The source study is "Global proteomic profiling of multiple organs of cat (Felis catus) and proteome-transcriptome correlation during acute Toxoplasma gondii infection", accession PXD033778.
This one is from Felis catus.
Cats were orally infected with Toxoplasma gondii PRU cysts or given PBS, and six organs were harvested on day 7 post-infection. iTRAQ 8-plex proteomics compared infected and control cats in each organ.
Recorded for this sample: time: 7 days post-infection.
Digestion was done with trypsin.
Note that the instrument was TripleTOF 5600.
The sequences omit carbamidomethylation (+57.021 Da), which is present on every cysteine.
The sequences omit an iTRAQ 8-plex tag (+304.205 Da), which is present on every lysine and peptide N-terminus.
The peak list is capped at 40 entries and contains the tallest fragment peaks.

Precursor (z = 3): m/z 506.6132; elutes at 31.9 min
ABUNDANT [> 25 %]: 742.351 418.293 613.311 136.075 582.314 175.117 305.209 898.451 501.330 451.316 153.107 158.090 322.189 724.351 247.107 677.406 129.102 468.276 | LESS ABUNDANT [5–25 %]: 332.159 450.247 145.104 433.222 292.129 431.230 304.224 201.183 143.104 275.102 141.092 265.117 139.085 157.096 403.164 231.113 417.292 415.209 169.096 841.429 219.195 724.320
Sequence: LTTGVEYQFR (firm)
Modified residues: only the fixed ones; Bond coverage: 8 of 9; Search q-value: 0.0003; Source protein: Titin (TTN, A0ABI8A553); Position in protein: 23366-23375; Precursor neutral mass: 1516.818 Da; Stretches of unproven order: none
Peak identities:
* 742.351 = y5
* 418.293 = b1
* 613.311 = y4
* 136.075 = imm Y
* 175.117 = y1
* 898.451 = y7
* 501.330 = b2-H2O
* 158.090 = y1-NH3
* 322.189 = y2
* 724.351 = y5-H2O
* 677.406 = b4
* 129.102 = internal-GV-CO
* 450.247 = y3
* 433.222 = y3-NH3
* 292.129 = internal-YQ
* 157.096 = internal-GV
* 841.429 = y6